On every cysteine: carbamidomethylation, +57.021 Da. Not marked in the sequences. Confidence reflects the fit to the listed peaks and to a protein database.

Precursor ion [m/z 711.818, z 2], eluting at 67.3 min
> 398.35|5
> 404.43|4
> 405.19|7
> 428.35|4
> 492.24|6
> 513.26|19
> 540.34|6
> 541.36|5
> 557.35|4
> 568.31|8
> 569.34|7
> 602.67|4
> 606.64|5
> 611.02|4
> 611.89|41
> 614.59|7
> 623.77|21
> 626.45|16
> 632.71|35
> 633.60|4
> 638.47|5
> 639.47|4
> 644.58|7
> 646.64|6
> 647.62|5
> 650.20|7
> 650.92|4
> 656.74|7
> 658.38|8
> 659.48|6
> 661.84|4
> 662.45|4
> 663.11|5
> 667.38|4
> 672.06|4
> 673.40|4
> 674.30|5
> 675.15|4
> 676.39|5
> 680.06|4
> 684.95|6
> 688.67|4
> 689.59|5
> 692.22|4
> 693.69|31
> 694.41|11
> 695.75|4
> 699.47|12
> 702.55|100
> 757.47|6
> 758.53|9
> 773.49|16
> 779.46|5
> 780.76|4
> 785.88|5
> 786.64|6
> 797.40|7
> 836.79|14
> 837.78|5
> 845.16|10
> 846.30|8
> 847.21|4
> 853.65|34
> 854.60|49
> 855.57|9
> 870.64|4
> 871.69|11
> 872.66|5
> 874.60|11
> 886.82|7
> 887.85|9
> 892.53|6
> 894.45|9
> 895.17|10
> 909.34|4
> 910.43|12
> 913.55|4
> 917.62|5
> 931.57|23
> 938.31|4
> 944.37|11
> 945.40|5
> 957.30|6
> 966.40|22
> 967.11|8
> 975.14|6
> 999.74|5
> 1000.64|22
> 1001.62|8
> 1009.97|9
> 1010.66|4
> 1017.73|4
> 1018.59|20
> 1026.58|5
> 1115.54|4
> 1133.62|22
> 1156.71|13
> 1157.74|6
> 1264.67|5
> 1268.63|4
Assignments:
398.35: y3 +NEK[Label:13C(6)15N(2)]
513.26: y4 +D
626.45: y5 +I
773.49: y6 +F
874.60: y7 +T
931.57: y8 +G
1018.59: y9 +S
1133.62: y10 +D
1264.67: y11 +M
632.71: y11++
405.19: b4
492.24: b5 +S
797.40: b8 +GTF
910.43: b9 +I
1268.63: b12 +DNE
913.55: y8-H2O
1000.64: y9-H2O
779.46: b8-H2O
892.53: b9-H2O
702.55: parent-H2O++
1001.62: y9-H2O M+1
Sequence: SAMDSGTFIDNEK[Label:13C(6)15N(2)] (high)
Mods: a heavy SILAC label on K13
Formula: C52[13C]6H91N13[15N]2O24S
Cleavages seen: 10 of 12
Source protein: Mannosyl-glycoprotein endo-beta-N-acetylglucosamidase (NWMN_1667, A0A0H3KH72)
Neutral mass: 1421.621 Da
Residues the ladder does not order: S1-A2, N11-E12

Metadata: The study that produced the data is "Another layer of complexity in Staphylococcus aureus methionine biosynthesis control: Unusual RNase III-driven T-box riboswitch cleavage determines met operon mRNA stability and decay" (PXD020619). This one is from Staphylococcus aureus subsp. aureus str. Newman. The enzyme used for digestion was trypsin. These are CID spectra. MS2 resolution: low (0.5 m/z tolerance).